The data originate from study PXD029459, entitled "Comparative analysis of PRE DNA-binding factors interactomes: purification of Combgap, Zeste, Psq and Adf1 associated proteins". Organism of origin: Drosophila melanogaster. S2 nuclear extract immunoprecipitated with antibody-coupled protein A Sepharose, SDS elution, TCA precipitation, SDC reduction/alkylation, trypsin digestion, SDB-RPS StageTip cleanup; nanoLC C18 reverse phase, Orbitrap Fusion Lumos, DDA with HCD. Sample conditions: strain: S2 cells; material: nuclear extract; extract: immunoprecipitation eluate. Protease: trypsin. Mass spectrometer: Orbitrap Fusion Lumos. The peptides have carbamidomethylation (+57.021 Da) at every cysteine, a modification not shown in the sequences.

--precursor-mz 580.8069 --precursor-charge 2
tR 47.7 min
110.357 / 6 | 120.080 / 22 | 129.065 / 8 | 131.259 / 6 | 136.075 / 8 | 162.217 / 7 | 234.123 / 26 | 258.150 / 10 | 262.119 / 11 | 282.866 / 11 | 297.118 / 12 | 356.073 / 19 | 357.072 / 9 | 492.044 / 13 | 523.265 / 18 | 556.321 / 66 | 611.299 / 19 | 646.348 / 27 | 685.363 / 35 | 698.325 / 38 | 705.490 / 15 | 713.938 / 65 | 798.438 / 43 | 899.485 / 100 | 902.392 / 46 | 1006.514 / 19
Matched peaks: 120.080 [imm F], 234.123 [a2], 262.119 [b2], 556.321 [y5], 685.363 [y6]
Putative peptide: NFTLEPLGNR
Match confidence: high
Modified residues: none
Formula: C51H81N15O16
Theoretical neutral mass: 1159.5986 Da
Precursor mass error: +0.6 ppm
Explained intensity: 24%
Bonds covered: 3 of 9
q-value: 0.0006
Protein match: GH14121p (Dmel\CG8043, Q9VHN4)
Protein positions: 37-46
Neutral mass: 1159.599 Da